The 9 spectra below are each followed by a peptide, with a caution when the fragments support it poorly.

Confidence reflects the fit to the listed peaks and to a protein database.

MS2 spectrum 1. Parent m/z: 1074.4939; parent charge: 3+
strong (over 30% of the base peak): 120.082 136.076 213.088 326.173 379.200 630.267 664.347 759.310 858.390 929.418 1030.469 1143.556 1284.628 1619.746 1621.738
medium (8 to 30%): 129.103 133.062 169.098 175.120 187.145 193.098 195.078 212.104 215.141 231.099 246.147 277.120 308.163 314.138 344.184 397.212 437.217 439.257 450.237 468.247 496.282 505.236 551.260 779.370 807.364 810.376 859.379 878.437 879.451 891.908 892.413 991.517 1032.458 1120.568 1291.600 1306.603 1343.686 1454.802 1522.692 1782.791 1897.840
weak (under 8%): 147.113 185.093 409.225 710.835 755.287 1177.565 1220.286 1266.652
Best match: ETLLGYEEFELDYPSEYITAVEGC[Propionamide]HDK
Match confidence: likely, 70%
Alternative assignments: none of these, long shot, 30%
Annotation:
120.08 → Imm-F
129.10 → y1-H2O
136.08 → Imm-Y
147.11 → y1
185.09 → int PS
187.15 → int TL-CO
213.09 → b2-H2O
215.14 → int TL
231.10 → b2
277.12 → int EF
314.14 → int PSE
326.17 → b3-H2O
344.18 → b3
439.26 → b4-H2O
496.28 → b5-H2O
630.27 → y5
759.31 → y6
810.38 → y14(2+)
858.39 → y7
891.91 → y15(2+)
892.41 → y15(2+) 13C
929.42 → y8
1030.47 → y9
1143.56 → y10
1306.60 → y11
1522.69 → y13
1619.75 → y14
1782.79 → y15
1897.84 → y16

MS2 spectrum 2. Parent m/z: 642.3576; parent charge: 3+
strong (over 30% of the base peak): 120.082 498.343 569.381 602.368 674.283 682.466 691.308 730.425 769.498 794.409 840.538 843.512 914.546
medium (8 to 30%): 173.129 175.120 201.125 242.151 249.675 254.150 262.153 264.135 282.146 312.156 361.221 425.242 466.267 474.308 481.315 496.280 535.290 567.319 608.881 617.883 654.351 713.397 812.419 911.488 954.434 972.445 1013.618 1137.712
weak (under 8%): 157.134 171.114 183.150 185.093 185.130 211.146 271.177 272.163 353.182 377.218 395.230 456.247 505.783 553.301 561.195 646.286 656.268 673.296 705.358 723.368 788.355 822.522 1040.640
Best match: N[Deamidated]GFSGNLPPSIASLAPILR
Match confidence: very likely, 90%
Alternative assignments: NGFSGN[Deamidated]LPPSIASLAPILR, long shot, 5%
Theoretical neutral mass: 1924.0418 Da
Precursor error: +4.8 ppm
Backbone bonds with an ion: 9 of 18
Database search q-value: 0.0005
Order not fixed by the main ion series: N1-L7, P9-S10, P16-L18
Annotation (best match):
120.08 → Imm-F
157.13 → int IA-CO
173.13 → int SI-CO
175.12 → y1
183.15 → int LP-CO
185.09 → int PS
185.13 → int IA
201.13 → int SI
211.15 → int LP
249.68 → y4(2+)
254.15 → int SIA-H2O
264.14 → int PPS-H2O
271.18 → y2-NH3
272.16 → int SIA
282.15 → int PPS
395.23 → int LPPS
456.25 → int PSIAS
466.27 → int PPSIA
481.32 → y4-NH3
498.34 → y4
553.30 → int PPSIAS
561.20 → b6-NH3
569.38 → y5
608.88 → y12-H2O(2+)
617.88 → y12(2+)
673.30 → b7-H2O
674.28 → b7-NH3
682.47 → y6
691.31 → b7
769.50 → y7
788.36 → b8
822.52 → y8-H2O
840.54 → y8
954.43 → b10-H2O
972.45 → b10
1137.71 → y11

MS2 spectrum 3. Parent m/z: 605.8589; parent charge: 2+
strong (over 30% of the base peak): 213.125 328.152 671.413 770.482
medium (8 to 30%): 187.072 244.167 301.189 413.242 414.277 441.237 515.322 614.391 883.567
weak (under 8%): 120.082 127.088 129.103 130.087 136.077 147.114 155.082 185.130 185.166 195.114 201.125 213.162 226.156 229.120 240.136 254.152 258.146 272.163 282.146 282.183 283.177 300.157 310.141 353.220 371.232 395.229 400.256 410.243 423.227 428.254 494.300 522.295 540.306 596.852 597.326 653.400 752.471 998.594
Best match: [Formyl]-LADLVGVTLGPK
Match confidence: likely, 80%
Alternative assignments: none of these, long shot, 20%
Annotation:
127.09 → int GP-CO
129.10 → y1-H2O
130.09 → y1-NH3
147.11 → y1
155.08 → int GP
185.13 → a2
185.17 → int LV-CO
187.07 → int AD
195.11 → b2-H2O
201.13 → int VT
213.13 → b2
213.16 → int LV
226.16 → y2-H2O
229.12 → int DL
240.14 → int GVT-H2O
244.17 → y2
254.15 → int TLG-H2O
258.15 → int GVT
272.16 → int TLG
283.18 → y3-H2O
300.16 → a3
301.19 → y3
310.14 → b3-H2O
328.15 → b3
371.23 → int GVTL
413.24 → a4
414.28 → y4
423.23 → b4-H2O
441.24 → b4
515.32 → y5
522.30 → b5-H2O
540.31 → b5
596.85 → prec-H2O(2+)
597.33 → b6
614.39 → y6
653.40 → y7-H2O
671.41 → y7
752.47 → y8-H2O
770.48 → y8
883.57 → y9
998.59 → y10

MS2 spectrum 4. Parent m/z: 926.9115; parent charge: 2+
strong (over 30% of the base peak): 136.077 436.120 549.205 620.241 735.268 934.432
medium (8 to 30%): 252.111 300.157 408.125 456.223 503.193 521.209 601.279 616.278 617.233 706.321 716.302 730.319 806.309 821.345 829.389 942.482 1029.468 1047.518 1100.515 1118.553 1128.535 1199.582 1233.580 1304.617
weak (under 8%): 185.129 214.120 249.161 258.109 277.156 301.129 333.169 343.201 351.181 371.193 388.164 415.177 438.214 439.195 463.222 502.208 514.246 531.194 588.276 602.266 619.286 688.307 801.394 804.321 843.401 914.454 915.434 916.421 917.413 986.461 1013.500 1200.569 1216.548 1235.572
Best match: C[Pyro-carbamidomethyl]EYLADAIIDSYHNVS
Match confidence: likely, 70%
Alternative assignments: none of these, long shot, 30%
Annotation:
136.08 → Imm-Y
185.13 → int LA
214.12 → int NV
249.16 → int YL-CO
252.11 → int HN
258.11 → int ADA
277.16 → int YL
300.16 → int LAD
301.13 → int YH
351.18 → int HNV
371.19 → int LADA
388.16 → int SYH
408.13 → a3
415.18 → int YHN
436.12 → b3
438.21 → y4-H2O
439.20 → y4-NH3
456.22 → y4
463.22 → int YLAD
502.21 → int SYHN
503.19 → int DSYH
514.25 → int YHNV
521.21 → a4
531.19 → b4-H2O
549.21 → b4
601.28 → y5-H2O
602.27 → y5-NH3
619.29 → y5
620.24 → b5
688.31 → y6-H2O
706.32 → y6
735.27 → b6
804.32 → y7-NH3
806.31 → b7
821.35 → y7
916.42 → y8-H2O
917.41 → y8-NH3
934.43 → y8
1047.52 → y9
1118.55 → y10
1216.55 → y11-NH3
1233.58 → y11
1304.62 → y12

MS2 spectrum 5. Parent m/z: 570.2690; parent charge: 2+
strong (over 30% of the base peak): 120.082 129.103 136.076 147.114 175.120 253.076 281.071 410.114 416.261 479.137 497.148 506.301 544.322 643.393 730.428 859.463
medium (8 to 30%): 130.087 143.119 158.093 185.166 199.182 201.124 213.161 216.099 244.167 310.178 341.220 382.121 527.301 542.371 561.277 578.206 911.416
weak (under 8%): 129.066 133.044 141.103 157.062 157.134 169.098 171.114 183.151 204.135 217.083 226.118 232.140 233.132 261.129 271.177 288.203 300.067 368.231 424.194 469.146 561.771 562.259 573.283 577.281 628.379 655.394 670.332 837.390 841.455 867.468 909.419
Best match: C[Pyro-carbamidomethyl]HESVQGALR
Match confidence: likely, 75%
Alternative assignments: none of these, long shot, 25%
Annotation:
129.07 → int GA
158.09 → y1-NH3
175.12 → y1
217.08 → int ES
253.08 → a2
271.18 → y2-NH3
281.07 → b2
288.20 → y2
382.12 → a3
410.11 → b3
416.26 → y4
479.14 → b4-H2O
497.15 → b4
527.30 → y5-NH3
544.32 → y5
578.21 → b5-H2O
643.39 → y6
730.43 → y7
841.46 → y8-H2O
859.46 → y8

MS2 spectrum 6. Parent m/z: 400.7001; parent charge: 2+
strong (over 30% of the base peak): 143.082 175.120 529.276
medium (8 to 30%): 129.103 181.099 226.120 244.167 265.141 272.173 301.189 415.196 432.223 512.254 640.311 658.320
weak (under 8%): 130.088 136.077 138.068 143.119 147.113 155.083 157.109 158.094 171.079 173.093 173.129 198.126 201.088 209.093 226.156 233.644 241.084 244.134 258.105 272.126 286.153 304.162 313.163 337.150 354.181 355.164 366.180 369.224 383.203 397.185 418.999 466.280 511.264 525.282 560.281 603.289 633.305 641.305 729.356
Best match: AAEPQER
Match confidence: near certain, 99%
Theoretical neutral mass: 799.3824 Da
Precursor error: +4.0 ppm
Backbone bonds with an ion: 6 of 6
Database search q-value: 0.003
Order not fixed by the main ion series: none
Annotation:
143.08 → b2
157.11 → y1-H2O
158.09 → y1-NH3
173.09 → int AE-CO
175.12 → y1
198.13 → int PQ-CO
201.09 → int AE
226.12 → int PQ
244.13 → a3
265.14 → y4(2+)
272.13 → b3
286.15 → y2-H2O
304.16 → y2
337.15 → int EPQ-H2O
355.16 → int EPQ
415.20 → y3-NH3
432.22 → y3
511.26 → y4-H2O
512.25 → y4-NH3
529.28 → y4
640.31 → y5-H2O
658.32 → y5
729.36 → y6

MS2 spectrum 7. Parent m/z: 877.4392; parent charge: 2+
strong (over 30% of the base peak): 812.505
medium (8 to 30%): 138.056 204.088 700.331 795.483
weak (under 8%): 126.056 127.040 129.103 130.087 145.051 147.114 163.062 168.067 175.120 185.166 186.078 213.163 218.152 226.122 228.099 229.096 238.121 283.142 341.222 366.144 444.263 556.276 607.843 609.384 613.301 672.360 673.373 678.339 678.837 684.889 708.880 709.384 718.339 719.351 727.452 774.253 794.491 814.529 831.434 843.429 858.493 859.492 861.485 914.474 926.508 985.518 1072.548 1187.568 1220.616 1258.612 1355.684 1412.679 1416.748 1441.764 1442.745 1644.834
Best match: IVEGPAS[Formyl]SAAGNPDEIAK
Match confidence: long shot, 35%
Alternative assignments: none of these, likely, 65%
Annotation:
129.10 → y1-H2O
130.09 → y1-NH3
147.11 → y1
185.17 → a2
213.16 → b2
218.15 → y2
672.36 → y6
678.34 → y14(2+)
678.84 → y14(2+) 13C
843.43 → y8
914.47 → y9
985.52 → y10
1072.55 → y11
1187.57 → y12
1258.61 → y13
1355.68 → y14
1412.68 → y15

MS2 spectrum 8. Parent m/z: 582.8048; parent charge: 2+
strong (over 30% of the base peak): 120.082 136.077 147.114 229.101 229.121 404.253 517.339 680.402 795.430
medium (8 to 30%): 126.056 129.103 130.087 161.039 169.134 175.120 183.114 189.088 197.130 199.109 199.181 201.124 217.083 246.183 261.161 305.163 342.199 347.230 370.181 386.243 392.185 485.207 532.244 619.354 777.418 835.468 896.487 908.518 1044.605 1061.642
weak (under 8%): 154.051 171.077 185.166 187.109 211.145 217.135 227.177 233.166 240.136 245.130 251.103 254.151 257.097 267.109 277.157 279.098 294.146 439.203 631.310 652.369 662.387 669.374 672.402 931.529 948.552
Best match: C[Pyro-carbamidomethyl]ILDYLGTVK
Match confidence: likely, 75%
Alternative assignments: none of these, long shot, 25%
Annotation:
129.10 → y1-H2O
130.09 → y1-NH3
136.08 → Imm-Y
147.11 → y1
183.11 → int TV-H2O
199.18 → int IL-CO
201.12 → int TV
227.18 → int IL
229.10 → a2
229.12 → int LD
246.18 → y2
251.10 → int DY-CO
257.10 → b2
277.16 → int YL
279.10 → int DY
347.23 → y3
370.18 → b3
386.24 → y4-H2O
392.19 → int LDY
404.25 → y4
485.21 → b4
517.34 → y5
662.39 → y6-H2O
680.40 → y6
777.42 → y7-H2O
795.43 → y7
908.52 → y8

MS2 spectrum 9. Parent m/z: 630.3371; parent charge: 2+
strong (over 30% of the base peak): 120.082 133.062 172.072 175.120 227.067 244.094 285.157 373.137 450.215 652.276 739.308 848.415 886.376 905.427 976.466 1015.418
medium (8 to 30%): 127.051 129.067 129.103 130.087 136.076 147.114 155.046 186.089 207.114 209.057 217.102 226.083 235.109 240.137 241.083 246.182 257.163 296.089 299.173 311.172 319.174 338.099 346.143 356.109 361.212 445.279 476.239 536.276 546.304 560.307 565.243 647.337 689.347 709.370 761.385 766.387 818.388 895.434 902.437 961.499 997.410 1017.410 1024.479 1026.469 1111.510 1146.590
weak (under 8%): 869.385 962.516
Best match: IGQLSNSN[Deamidated]GQIK
Match confidence: very likely, 90%
Theoretical neutral mass: 1258.6517 Da
Precursor error: +6.3 ppm
Backbone bonds with an ion: 8 of 11
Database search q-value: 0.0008
Order not fixed by the main ion series: G2-Q3, G9-I11
Annotation:
129.10 → y1-H2O
130.09 → y1-NH3
147.11 → y1
299.17 → b3
445.28 → y4
536.28 → y10-H2O(2+)
560.31 → y5
647.34 → y6
761.39 → y7
848.42 → y8
961.50 → y9
1146.59 → y11

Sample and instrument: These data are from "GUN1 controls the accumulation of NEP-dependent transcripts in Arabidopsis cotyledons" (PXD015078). Organism(s): Arabidopsis thaliana. The protein sample was treated with trypsin for digestion. The peptides were measured on Q Exactive.